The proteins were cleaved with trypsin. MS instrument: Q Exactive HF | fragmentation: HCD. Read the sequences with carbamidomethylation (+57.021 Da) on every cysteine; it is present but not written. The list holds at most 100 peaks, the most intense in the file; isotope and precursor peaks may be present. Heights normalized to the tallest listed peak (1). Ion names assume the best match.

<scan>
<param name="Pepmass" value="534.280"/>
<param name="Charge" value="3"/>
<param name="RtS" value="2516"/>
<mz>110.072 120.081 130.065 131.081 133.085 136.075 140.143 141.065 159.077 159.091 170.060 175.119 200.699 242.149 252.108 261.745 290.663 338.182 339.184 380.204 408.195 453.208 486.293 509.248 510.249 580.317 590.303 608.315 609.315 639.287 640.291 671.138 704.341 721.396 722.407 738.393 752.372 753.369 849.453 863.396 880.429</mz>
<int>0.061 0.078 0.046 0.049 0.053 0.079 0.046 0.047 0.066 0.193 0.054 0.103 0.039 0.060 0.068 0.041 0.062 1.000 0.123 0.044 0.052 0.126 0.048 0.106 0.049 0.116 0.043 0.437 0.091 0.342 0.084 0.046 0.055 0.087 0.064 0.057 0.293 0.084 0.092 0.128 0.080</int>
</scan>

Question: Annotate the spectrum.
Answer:
175.119	y1 +R
453.208	y3 +DY
639.287	y4 +W
752.372	y5 +L
880.429	y6 +Q
338.182	b3 +SLH
509.248	b5 +NG
608.315	b6 +V
721.396	b7 +I
849.453	b8 +Q
863.396	y6-17
590.303	b6-18
580.317	a6
242.149	internal IQ
252.108	internal HN
408.195	internal HNGV
110.072	imm(H)
136.075	imm(Y)
159.091	imm(W)
339.184	b3 iso1
510.249	b5 iso1
609.315	b6 iso1
640.291	y4 iso1
753.369	y5 iso1

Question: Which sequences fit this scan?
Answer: SLHNGVIQLWDYR
Assignment confidence: almost certain